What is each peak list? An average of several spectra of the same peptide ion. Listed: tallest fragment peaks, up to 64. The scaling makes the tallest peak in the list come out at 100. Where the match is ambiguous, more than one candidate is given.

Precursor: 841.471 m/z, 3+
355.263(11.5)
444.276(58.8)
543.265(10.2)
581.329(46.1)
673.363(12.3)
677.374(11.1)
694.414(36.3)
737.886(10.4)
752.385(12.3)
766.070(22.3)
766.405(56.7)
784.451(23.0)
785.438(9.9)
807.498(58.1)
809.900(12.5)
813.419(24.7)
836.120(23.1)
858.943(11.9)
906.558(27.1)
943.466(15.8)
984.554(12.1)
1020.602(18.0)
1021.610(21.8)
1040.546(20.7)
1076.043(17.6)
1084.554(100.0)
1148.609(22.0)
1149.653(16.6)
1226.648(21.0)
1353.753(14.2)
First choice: LLKPSSASLSGGAGFENVILHPSLK (near certain, 99%)
Bond coverage: 14 of 24
Annotation:
mz,ion
1084.554,y22++
444.276,y4
807.498,y7
766.405,y23+++ M+1
581.329,y5
694.414,y6
906.558,y8
813.419,y16++
784.451,b8
766.070,y23+++
1148.609,y23++
1021.610,y9 M+1
1226.648,b14
1020.602,y9
1076.043,y22-NH3++
1149.653,y10
1353.753,y12
984.554,b10
355.263,b3
677.374,y12++
543.265,internal PSSASL

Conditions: Sample from Zea mays. Which fragmentation method? CID.